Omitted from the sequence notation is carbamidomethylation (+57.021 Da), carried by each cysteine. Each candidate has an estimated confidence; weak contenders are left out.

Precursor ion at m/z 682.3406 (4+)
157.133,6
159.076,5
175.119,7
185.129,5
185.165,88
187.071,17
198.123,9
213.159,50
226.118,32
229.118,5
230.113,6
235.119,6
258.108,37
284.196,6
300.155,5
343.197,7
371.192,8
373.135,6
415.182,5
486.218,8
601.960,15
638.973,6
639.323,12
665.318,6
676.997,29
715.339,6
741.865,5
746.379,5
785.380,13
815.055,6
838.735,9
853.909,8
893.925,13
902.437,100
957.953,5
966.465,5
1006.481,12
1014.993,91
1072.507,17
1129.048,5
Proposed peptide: VLAGEIDPQPHSGRQEMLENHVNR, probability 0.99
Elemental formula: C114H184N38O38S | Calculated mass: 2725.3354 Da | Bond coverage: 11 of 23 | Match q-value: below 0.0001 | Protein match: Xylose isomerase (xylA, Q5LV46) | Location: 409-432 | Species: Ruegeria pomeroyi | Order taken from the database: V1-L2, G4-E5, G13-N23
Interpreted peaks: y15²⁺ at 902.437; y17²⁺ at 1014.993; a2 at 185.165; b2 at 213.159; internal QE at 258.108; internal PQ at 226.118; y17³⁺ at 676.997; internal GE at 187.071; y18²⁺ at 1072.507; y15³⁺ at 601.960; y13²⁺ at 785.380; y15-NH3²⁺ at 893.925; y17-NH3²⁺ at 1006.481; y22³⁺ at 838.735; internal PQ-CO at 198.123; internal LAGE at 371.192; y14²⁺ at 853.909; y1 at 175.119; y18³⁺ at 715.339; b3 at 284.196; internal LA-CO at 157.133; internal PH at 235.119; y21³⁺ at 815.055; internal QE-CO at 230.113; internal GEI at 300.155; internal LA at 185.129; y16-NH3²⁺ at 957.953; y12²⁺ at 741.865; internal GEID at 415.182; internal GE-CO at 159.076; internal ID at 229.118; y19²⁺ at 1129.048; y16²⁺ at 966.465

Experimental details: The study's record names Alteromonas macleodii and Ruegeria pomeroyi DSS-3. Sample conditions: strain: DSS-3; material: cells; medium: glucose + acetate. The digesting enzyme was trypsin. Recorded on Orbitrap Fusion.